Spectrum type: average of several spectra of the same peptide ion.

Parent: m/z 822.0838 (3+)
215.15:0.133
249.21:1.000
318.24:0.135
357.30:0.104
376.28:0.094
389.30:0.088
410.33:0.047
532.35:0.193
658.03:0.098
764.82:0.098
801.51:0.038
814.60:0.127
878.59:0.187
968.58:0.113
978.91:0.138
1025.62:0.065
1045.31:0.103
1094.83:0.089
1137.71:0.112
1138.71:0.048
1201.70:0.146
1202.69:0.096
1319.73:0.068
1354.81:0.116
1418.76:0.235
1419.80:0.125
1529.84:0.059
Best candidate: LYVDQPGYVDLHWGM[+15.9949]FVPAIK (90%)
Mods: oxidation on M15
Chemical formula: C118H170N26O30S
Calculated mass: 2463.2297 Da
Bond coverage: 6 of 20
Residues whose order the peaks leave open: L1-Y2, D4-Y8, V9-D10, H12-W13, G14-K21
Annotated peaks:
215.15:0.133 [unknown]
249.21:1.000 [a2]
318.24:0.135 [unknown]
357.30:0.104 [unknown]
376.28:0.094 [b3]
389.30:0.088 [unknown]
410.33:0.047 [y4-H2O]
532.35:0.193 [unknown]
658.03:0.098 [y11++]
764.82:0.098 [y13++]
801.51:0.038 [unknown]
814.60:0.127 [unknown]
878.59:0.187 [y8]
968.58:0.113 [unknown]
978.91:0.138 [y17-H2O++ or y17-NH3++]
1025.62:0.065 [unknown]
1045.31:0.103 [y18++]
1094.83:0.089 [y19++]
1137.71:0.112 [unknown]
1138.71:0.048 [unknown]
1201.70:0.146 [y10]
1202.69:0.096 [y10 isotope]
1319.73:0.068 [unknown]
1354.81:0.116 [unknown]
1418.76:0.235 [unknown]
1419.80:0.125 [unknown]
1529.84:0.059 [unknown]

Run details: The sample comes from Zea mays. Precursors were fragmented using HCD. MS2 resolution: low (0.5 m/z tolerance).